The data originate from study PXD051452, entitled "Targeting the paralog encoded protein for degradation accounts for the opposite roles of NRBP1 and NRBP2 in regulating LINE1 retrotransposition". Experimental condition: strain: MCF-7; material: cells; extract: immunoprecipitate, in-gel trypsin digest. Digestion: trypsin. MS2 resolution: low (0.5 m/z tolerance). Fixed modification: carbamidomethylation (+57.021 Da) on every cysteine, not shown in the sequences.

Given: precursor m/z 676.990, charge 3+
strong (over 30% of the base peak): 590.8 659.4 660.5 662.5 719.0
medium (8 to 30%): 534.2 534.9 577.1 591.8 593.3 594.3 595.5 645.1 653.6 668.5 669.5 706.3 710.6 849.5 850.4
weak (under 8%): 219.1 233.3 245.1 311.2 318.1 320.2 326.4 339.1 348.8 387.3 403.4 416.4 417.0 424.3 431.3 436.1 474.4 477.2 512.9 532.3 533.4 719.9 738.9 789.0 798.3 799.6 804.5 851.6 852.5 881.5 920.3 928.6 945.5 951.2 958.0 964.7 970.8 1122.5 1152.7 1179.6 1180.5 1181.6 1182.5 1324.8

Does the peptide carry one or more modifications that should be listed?
Yes, it is modified: methylation on E12.

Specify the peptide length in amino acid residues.
The peptide has 19 residues.

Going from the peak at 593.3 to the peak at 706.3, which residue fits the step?
Gap of 113.0 observed, consistent with residue mass 113.1 for leucine or isoleucine (L/I).

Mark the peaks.
719.0: b13^2 | 662.5: b12^2 | 590.8: b11^2 | 593.3: y6 | 849.5: y8 | 706.3: y7 | 534.2: b10^2 | 850.4: y8 iso1 | 594.3: y6 iso1 | 653.6: b12-H2O^2 | 798.3: b15^2 | 532.3: b5 | 789.0: b15-H2O^2 | 1180.5: b11 | 477.2: b9^2 | 945.5: y9-NH3 | 964.7: y18^2 | 1181.6: b11 iso1

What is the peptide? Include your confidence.
TGVHHYSGNNIE[Methyl]LGTACGK (confidence 90%)